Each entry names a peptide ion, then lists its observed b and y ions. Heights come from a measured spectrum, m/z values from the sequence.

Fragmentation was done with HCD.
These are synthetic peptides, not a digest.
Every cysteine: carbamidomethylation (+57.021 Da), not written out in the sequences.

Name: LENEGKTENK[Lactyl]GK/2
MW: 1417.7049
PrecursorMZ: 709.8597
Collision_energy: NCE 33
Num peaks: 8
147.1128 11 y1
243.1339 15 b2
357.1768 4 b3
486.2195 2 b4
518.2933 34 y4
543.2409 4 b5
671.3359 3 b6
1062.5426 100 y9

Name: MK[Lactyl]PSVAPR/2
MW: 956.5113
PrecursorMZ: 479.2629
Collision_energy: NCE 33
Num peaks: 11
175.1190 12 y1
272.1717 3 y2
313.6847 7 y6^2
332.1638 9 b2
343.2088 3 y3
442.2773 4 y4
516.2487 1 b4
529.3093 9 y5
615.3171 1 b5
626.3621 100 y6
826.4781 2 y7

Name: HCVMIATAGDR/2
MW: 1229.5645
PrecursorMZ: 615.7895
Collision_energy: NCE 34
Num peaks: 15
175.1190 33 y1
298.0968 75 b2
347.1674 3 y3
397.1653 18 b3
418.2045 3 y4
519.2521 14 y5
528.2057 14 b4
590.2892 38 y6
641.2898 6 b5
703.3734 30 y7
712.3269 2 b6
834.4138 70 y8
933.4822 96 y9
1056.4601 3 b10
1093.5128 100 y10

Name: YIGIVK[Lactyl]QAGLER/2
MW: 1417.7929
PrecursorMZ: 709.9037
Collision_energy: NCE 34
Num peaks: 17
175.1190 23 y1
277.1547 23 b2
304.1616 5 y2
334.1761 37 b3
417.2456 2 y3
437.2431 5 y7^2
447.2602 4 b4
474.2671 13 y4
486.7773 3 y8^2
545.3042 20 y5
673.3628 32 y6
746.4447 1 b6
873.4789 59 y7
972.5472 73 y8
1085.6313 10 y9
1142.6528 100 y10
1255.7368 3 y11

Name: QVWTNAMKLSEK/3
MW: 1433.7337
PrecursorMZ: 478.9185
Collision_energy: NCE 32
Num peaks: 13
147.1128 100 y1
228.1343 17 b2
276.1554 7 y2
363.1874 6 y3
414.2136 23 b3
460.7471 8 y8^2
580.3000 7 b10^2
604.3106 88 y10^2
629.3042 7 b5
700.3413 2 b6
735.4069 14 y6
1159.5929 10 b10
1288.6354 2 b11

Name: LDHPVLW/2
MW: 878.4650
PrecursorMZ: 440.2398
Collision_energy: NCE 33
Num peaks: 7
205.0972 58 y1
229.1183 49 b2
318.1812 11 y2
366.1772 100 b3
463.2299 23 b4
562.2984 65 b5
675.3824 14 b6

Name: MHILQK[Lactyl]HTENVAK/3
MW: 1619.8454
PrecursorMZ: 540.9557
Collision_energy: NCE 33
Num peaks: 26
147.1128 32 y1
218.1499 20 y2
269.1067 100 b2
317.2183 4 y3
382.1907 29 b3
399.7089 3 y7^2
431.2613 5 y4
480.7578 3 b7^2
495.2748 6 b4
499.7669 5 y8^2
531.2817 3 b8^2
560.3038 7 y5
563.7962 5 y9^2
595.8030 9 b9^2
620.3383 20 y10^2
623.3334 7 b5
652.8244 28 b10^2
661.3515 24 y6
676.8802 25 y11^2
745.4097 9 y12^2
798.4105 25 y7
823.4495 5 b6
998.5266 11 y8
1126.5851 9 y9
1190.5986 3 b9
1239.6692 4 y10

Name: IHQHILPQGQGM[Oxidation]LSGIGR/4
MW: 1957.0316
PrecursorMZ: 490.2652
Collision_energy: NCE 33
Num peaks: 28
175.1190 17 y1
232.1404 14 y2
251.1503 12 b2
258.6375 4 b4^2
301.6847 2 y6^2
315.1795 7 b5^2
345.2245 8 y3
371.7216 15 b6^2
379.2088 16 b3
384.8806 5 b10^3
402.2459 70 y4
403.8878 8 b11^3
420.2480 7 b7^2
484.2773 9 b8^2
489.2780 100 y5
512.7880 12 b9^2
516.2678 37 b4
576.8173 13 b10^2
602.3621 44 y6
605.3280 32 b11^2
608.8088 4 y12^2
629.3518 32 b5
678.8457 4 b12^2
742.4359 56 b6
806.4189 3 y8
967.5472 5 b8
991.4990 2 y10
1024.5687 3 b9

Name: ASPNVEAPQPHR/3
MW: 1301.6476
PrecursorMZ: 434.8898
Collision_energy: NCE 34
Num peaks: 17
159.0764 11 b2
175.1190 43 y1
205.1190 8 y3^2
312.1779 8 y2
317.6746 13 y5^2
353.1932 3 y6^2
409.2306 100 y3
417.7145 1 y7^2
537.2892 6 y4
564.7753 3 b11^2
598.2831 1 b6
634.3420 37 y5
669.3203 1 b7
705.3791 17 y6
834.4217 23 y7
933.4901 9 y8
1047.5330 5 y9

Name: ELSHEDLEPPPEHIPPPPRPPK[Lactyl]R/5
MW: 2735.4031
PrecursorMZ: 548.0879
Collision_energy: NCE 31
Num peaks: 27
175.1190 13 y1
243.1339 4 b2
330.1660 2 b3
339.5382 2 y8^3
371.8891 15 y9^3
412.6929 2 b7^2
467.2249 1 b4
508.8036 12 y8^2
530.6352 4 y13^3
557.3300 100 y9^2
562.9861 61 y14^3
569.3406 3 y4
595.3370 58 y15^3
596.2675 2 b5
613.8720 3 y10^2
638.3513 3 y16^3
682.4015 4 y11^2
711.2944 3 b6
714.3882 1 y18^3
723.3639 1 b19^3
746.9228 1 y12^2
795.4492 14 y13^2
812.3861 1 b14^2
824.3785 11 b7
909.4388 4 b16^2
919.5472 1 y7
953.4211 4 b8